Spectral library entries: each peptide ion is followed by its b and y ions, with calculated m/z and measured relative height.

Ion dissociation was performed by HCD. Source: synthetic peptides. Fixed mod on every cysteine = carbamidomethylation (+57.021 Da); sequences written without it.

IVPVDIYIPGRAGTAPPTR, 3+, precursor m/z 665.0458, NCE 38
175.119 | 28% "y1"
213.160 | 10% "b2"
310.213 | 3% "b3"
470.272 | 10% "y4"
540.799 | 39% "y11++"
541.309 | 15% "y5"
597.341 | 20% "y12++"
678.873 | 52% "y13++"
735.415 | 59% "y14++"
770.416 | 3% "y8"
792.928 | 100% "y15++"
842.462 | 28% "y16++"
890.989 | 44% "y17++"

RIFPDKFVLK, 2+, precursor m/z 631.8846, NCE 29
147.113 | 90% "y1"
260.197 | 100% "y2"
270.192 | 7% "b2"
359.265 | 23% "y3"
417.261 | 64% "b3"
452.756 | 32% "b7++"
502.290 | 45% "b8++"
558.832 | 38% "b9++"
629.341 | 99% "b5"
634.429 | 39% "y5"
757.436 | 43% "b6"
846.508 | 8% "y7"
904.504 | 34% "b7"
993.577 | 6% "y8"
1003.572 | 92% "b8"
1106.661 | 8% "y9"
1116.656 | 61% "b9"

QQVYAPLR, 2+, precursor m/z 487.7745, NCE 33
175.119 | 29% "y1"
257.124 | 15% "b2"
288.203 | 3% "y2"
310.182 | 4% "y5++"
356.193 | 6% "b3"
359.716 | 1% "y6++"
385.256 | 58% "y3"
456.293 | 66% "y4"
619.356 | 100% "y5"
718.425 | 66% "y6"
846.483 | 4% "y7"

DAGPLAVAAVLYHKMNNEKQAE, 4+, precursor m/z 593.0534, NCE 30
148.060 | 46% "y1"
187.071 | 73% "b2"
219.098 | 7% "y2"
244.093 | 19% "b3"
341.146 | 5% "b4"
347.156 | 7% "y3"
454.230 | 4% "b5"
464.551 | 6% "y11+++"
502.245 | 7% "y12+++"
525.267 | 8% "b6"
535.268 | 6% "y13+++"
546.261 | 5% "y9++"
558.947 | 12% "y14+++"
582.626 | 32% "y15+++"
614.791 | 20% "y10++"
615.649 | 35% "y16+++"
624.335 | 4% "b7"
639.328 | 71% "y17+++"
677.023 | 30% "y18+++"
695.372 | 5% "b8"
696.322 | 52% "y11++"
709.374 | 61% "y19+++"
728.381 | 58% "y20+++"
752.864 | 52% "y12++"
766.409 | 6% "b9"
802.398 | 30% "y13++"
837.917 | 45% "y14++"
873.436 | 100% "y15++"
922.970 | 49% "y16++"
958.488 | 59% "y17++"
963.420 | 5% "y8"
1015.030 | 18% "y18++"

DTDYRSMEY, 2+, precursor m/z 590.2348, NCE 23
182.081 | 100% "y1"
217.082 | 13% "b2"
311.124 | 26% "y2"
332.109 | 4% "b3"
369.656 | 1% "b6++"
435.177 | 1% "b7++"
482.197 | 1% "y7++"
495.172 | 1% "b4"
499.698 | 8% "b8++"
529.196 | 1% "y4"
532.721 | 1% "y8++"
651.273 | 2% "b5"
685.297 | 2% "y5"
738.305 | 1% "b6"
848.361 | 4% "y6"
869.346 | 5% "b7"
963.388 | 10% "y7"
998.388 | 11% "b8"

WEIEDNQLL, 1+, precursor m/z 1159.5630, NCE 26
316.129 | 31% "b2"
558.256 | 17% "b4"
673.283 | 38% "b5"
731.357 | 14% "y6"
787.326 | 37% "b6"
844.441 | 28% "y7"
915.384 | 100% "b7"
1028.468 | 72% "b8"

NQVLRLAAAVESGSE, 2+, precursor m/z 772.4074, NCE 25
148.060 | 18% "y1"
235.092 | 34% "y2"
243.109 | 21% "b2"
292.114 | 17% "y3"
342.177 | 14% "b3"
379.146 | 47% "y4"
433.764 | 7% "b8++"
469.283 | 33% "b9++"
508.189 | 60% "y5"
518.817 | 30% "b10++"
583.338 | 22% "b11++"
607.257 | 27% "y6"
611.362 | 9% "b5"
626.854 | 11% "b12++"
655.365 | 4% "b13++"
678.294 | 15% "y7"
698.881 | 8% "b14++"
724.446 | 10% "b6"
749.331 | 14% "y8"
795.484 | 39% "b7"
820.368 | 3% "y9"
866.521 | 43% "b8"
933.452 | 2% "y10"
937.558 | 60% "b9"
1036.626 | 100% "b10"
1089.553 | 5% "y11"
1165.669 | 55% "b11"
1202.638 | 10% "y12"
1252.701 | 14% "b12"
1301.706 | 8% "y13"
1309.722 | 12% "b13"
1396.754 | 2% "b14"

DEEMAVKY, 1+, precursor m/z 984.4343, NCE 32
245.077 | 31% "b2"
310.176 | 55% "y2"
374.119 | 100% "b3"
409.245 | 13% "y3"
480.282 | 11% "y4"
505.160 | 58% "b4"
576.197 | 65% "b5"
611.322 | 6% "y5"
675.265 | 10% "b6"
740.365 | 3% "y6"
869.407 | 2% "y7"

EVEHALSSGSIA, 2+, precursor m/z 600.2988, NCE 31
203.139 | 33% "y2"
229.118 | 3% "b2"
290.171 | 1% "y3"
347.193 | 1% "y4"
358.161 | 1% "b3"
383.690 | 1% "b7++"
427.206 | 2% "b8++"
434.225 | 1% "y5"
455.717 | 3% "b9++"
495.220 | 17% "b4"
499.233 | 7% "b10++"
521.257 | 2% "y6"
566.257 | 46% "b5"
634.341 | 1% "y7"
679.341 | 56% "b6"
766.373 | 28% "b7"
853.405 | 8% "b8"
910.427 | 26% "b9"
971.479 | 1% "y10"
997.458 | 100% "b10"
1110.543 | 1% "b11"

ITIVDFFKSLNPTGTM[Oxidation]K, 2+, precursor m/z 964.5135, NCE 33
147.113 | 13% "y1"
215.139 | 89% "b2"
294.148 | 33% "y2"
328.223 | 28% "b3"
395.196 | 15% "y3"
427.292 | 18% "b4"
452.217 | 32% "y4"
542.318 | 32% "b5"
546.790 | 4% "y10++"
553.265 | 10% "y5"
620.324 | 4% "y11++"
650.318 | 100% "y6"
689.387 | 14% "b6"
693.858 | 12% "y12++"
751.371 | 12% "y13++"
764.361 | 34% "y7"
800.906 | 15% "y14++"
836.455 | 9% "b7"
857.448 | 15% "y15++"
877.445 | 16% "y8"
907.971 | 10% "y16++"
1051.582 | 14% "b9"
1092.572 | 34% "y10"
1164.666 | 7% "b10"
1239.640 | 28% "y11"
1278.709 | 20% "b11"
1386.709 | 14% "y12"
1476.810 | 2% "b13"
1501.736 | 21% "y13"
1600.804 | 7% "y14"
1713.888 | 1% "y15"